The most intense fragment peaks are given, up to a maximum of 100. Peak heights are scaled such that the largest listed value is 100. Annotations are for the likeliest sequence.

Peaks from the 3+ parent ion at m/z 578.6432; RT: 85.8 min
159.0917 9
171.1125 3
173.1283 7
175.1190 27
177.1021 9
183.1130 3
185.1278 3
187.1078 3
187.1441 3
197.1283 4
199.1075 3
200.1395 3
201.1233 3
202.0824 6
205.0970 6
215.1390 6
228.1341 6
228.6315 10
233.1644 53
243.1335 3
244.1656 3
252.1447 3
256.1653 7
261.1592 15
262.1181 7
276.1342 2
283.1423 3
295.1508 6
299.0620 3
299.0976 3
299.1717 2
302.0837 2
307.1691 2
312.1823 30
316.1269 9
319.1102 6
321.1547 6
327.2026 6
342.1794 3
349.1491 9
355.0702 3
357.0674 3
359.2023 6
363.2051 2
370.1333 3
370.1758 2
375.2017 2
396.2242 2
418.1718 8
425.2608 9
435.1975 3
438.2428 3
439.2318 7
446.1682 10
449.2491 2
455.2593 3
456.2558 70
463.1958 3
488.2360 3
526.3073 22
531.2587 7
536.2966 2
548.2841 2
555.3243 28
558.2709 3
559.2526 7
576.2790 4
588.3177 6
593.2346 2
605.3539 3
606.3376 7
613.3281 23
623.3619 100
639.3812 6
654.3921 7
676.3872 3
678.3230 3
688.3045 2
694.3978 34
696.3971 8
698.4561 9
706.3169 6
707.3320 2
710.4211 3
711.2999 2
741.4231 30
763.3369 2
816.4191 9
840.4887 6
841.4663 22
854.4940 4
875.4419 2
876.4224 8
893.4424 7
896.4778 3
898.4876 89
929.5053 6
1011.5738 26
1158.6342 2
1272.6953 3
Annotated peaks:
ion	m/z
y1 +R	175.1190
y2 +H	312.1823
y3 +I	425.2608
y4 +T	526.3073
y5 +P	623.3619
y6 +A	694.3978
y7 +F	841.4663
y8 +G	898.4876
y9 +I	1011.5738
y10 +F	1158.6342
y12 +GG	1272.6953
b2 +FL	261.1592
b3 +N	375.2017
b6 +SGG	576.2790
b9 +FIG	893.4424
y2-NH3	295.1508
y5-H2O	605.3539
y5-NH3	606.3376
y6-H2O	676.3872
b6-H2O	558.2709
b6-NH3	559.2526
b7-NH3	706.3169
b9-H2O	875.4419
b9-NH3	876.4224
a2	233.1644
a6	548.2841
internal IG	171.1125
internal GF-CO	177.1021
internal TI-CO	187.1441
internal TI-H2O	197.1283
internal PT	199.1075
internal LN-CO	200.1395
internal NS	202.0824
internal GF	205.0970
internal TI	215.1390
internal LN	228.1341
internal GGF	262.1181
internal GFA	276.1342
internal NSGG	316.1269
internal SGGF	349.1491
internal PTIH	449.2491
Leading candidate: FLNSGGFIGFAPTIHR
Probability: 0.99
Mods: none
Calculated mass: 1732.9049 Da
Error: +1.6 ppm
Explained intensity: 59%
Bonds covered: 13 of 15
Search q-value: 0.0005
Source protein: Multifunctional procollagen lysine hydroxylase and glycosyltransferase LH3 (Plod3, Q5U367)
Precursor neutral mass: 1732.908 Da
Residues whose order the peaks leave open: F1-L2

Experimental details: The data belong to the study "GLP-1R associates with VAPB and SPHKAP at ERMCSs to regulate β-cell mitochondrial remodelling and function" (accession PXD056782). The sample was prepared from Rattus norvegicus. The sample: material: beta cell line (insulinoma cells); extract: anti-FLAG co-immunoprecipitate, on-bead tryptic digest. Digestion: trypsin. The spectra come from Q Exactive, and fragmentation was by HCD.